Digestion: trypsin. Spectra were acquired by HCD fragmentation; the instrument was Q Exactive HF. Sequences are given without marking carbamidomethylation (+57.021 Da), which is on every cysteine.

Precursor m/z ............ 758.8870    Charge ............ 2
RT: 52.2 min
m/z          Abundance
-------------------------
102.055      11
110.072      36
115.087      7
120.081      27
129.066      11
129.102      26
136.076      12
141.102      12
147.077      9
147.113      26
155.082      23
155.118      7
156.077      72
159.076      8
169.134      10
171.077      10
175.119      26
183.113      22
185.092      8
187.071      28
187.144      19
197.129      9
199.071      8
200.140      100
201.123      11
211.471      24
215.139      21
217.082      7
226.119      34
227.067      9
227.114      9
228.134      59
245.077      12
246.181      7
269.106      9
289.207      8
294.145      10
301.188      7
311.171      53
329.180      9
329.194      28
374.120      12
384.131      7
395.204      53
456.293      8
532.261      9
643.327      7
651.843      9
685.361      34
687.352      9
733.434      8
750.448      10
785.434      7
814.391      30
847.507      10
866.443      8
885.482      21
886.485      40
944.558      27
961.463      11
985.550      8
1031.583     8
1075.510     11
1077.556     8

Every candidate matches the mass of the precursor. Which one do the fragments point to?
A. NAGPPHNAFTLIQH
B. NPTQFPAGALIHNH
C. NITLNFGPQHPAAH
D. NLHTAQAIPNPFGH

Answer: C
Tally of matched b and y ions: 1 for A, 1 for B, 9 for C and 2 for D.

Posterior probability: 99%
Fragment annotation: 110.072 = immonium H, 120.081 = immonium F, 155.082 = int(GP), 156.077 = y1, 187.144 = int(IT-CO), 197.129 = int(IT-H2O), 200.140 = a2, 215.139 = int(IT), 226.119 = int(PQ), 227.114 = y2, 228.134 = b2, 301.188 = a3, 311.171 = b3-H2O, 329.180 = b3, 395.204 = y4, 532.261 = y5, 685.361 = b6-H2O, 814.391 = y8, 961.463 = y9, 1075.510 = y10